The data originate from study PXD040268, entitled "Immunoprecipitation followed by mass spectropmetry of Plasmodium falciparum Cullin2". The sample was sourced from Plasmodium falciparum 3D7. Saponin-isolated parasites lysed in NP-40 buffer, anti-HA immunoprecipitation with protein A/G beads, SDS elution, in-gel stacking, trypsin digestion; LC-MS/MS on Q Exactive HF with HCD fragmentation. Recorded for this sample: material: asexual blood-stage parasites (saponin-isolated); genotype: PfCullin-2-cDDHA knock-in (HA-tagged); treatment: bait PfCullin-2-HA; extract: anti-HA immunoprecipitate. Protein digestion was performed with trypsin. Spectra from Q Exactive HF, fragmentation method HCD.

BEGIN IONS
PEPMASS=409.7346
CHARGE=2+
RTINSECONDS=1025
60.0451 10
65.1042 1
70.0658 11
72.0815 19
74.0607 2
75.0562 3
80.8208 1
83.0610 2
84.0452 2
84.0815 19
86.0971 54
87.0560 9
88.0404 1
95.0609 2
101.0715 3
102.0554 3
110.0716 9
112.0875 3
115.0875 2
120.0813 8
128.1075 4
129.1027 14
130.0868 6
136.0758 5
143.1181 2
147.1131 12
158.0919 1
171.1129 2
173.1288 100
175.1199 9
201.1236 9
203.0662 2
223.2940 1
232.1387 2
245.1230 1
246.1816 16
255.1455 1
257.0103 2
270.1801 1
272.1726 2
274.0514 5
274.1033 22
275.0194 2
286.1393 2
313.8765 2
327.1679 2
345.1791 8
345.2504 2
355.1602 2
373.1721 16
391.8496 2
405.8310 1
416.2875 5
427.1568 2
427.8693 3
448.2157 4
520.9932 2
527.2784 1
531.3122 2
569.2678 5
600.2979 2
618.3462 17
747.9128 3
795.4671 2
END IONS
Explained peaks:
y1: 147.1131
y2: 246.1816
y3: 345.2504
y4: 416.2875
y5: 531.3122
y6: 618.3462
b2: 201.1236
y1-H2O: 129.1027
y1-NH3: 130.0868
a1: 60.0451
a2: 173.1288
int. AV-CO: 143.1181
int. AV: 171.1129
int. SD: 203.0662
int. AVV: 270.1801
int. SDA: 274.1033
int. DAV: 286.1393
int. SDAV: 373.1721
imm V: 72.0815
imm K-NH3: 84.0815
imm L/I: 86.0971
imm D: 88.0404
Plausible peptides:
- SLSDAVVK (prob. 0.99)
PTMs: none | Chemical formula: C35H63N9O13 | Theoretical neutral mass: 817.4545 Da | Matched intensity: 71% | Cleavages seen: 6 of 7 | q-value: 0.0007 | Protein: Heat shock protein 101 (PF3D7_1116800, Q8IIJ8) | Residues: 612-619 | Protein's organism: Plasmodium falciparum | Neutral mass: 817.455 Da | Residues whose order the peaks leave open: S1-L2